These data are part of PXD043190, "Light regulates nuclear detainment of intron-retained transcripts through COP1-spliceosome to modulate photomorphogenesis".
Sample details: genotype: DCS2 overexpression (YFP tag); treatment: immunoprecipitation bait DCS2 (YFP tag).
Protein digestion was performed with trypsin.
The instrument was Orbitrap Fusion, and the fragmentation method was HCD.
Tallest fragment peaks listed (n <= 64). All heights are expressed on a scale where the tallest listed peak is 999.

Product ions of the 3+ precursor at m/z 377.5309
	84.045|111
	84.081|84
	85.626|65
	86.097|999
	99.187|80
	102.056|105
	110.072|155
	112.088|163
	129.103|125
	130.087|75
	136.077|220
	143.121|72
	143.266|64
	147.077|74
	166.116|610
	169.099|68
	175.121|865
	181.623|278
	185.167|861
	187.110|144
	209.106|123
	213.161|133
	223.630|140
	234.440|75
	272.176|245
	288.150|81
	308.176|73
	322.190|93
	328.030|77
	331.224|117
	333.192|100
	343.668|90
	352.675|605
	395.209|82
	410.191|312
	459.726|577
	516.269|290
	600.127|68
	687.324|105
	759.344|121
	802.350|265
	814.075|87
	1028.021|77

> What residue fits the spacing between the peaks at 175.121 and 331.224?
The difference is 156.103, which corresponds to arginine (R), residue mass 156.101.

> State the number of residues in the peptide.
Residue count: 9.

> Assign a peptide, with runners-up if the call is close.
VLVDEEDRR - confident

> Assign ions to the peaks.
* 84.045 = imm(E-H2O)
* 86.097 = imm(L/I)
* 102.056 = imm(E)
* 112.088 = imm(R-NH3)
* 166.116 = y_2++
* 175.121 = y_1
* 185.167 = a_2
* 213.161 = b_2
* 223.630 = y_3++
* 288.150 = y_4++
* 331.224 = y_2
* 343.668 = y_5-H2O++
* 352.675 = y_5++
* 410.191 = y_6++
* 459.726 = y_7++
* 516.269 = y_8++
* 687.324 = y_5-NH3
* 802.350 = y_6-NH3

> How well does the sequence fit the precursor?
Since the calculated m/z is 377.5315, the error works out to -1.7 ppm.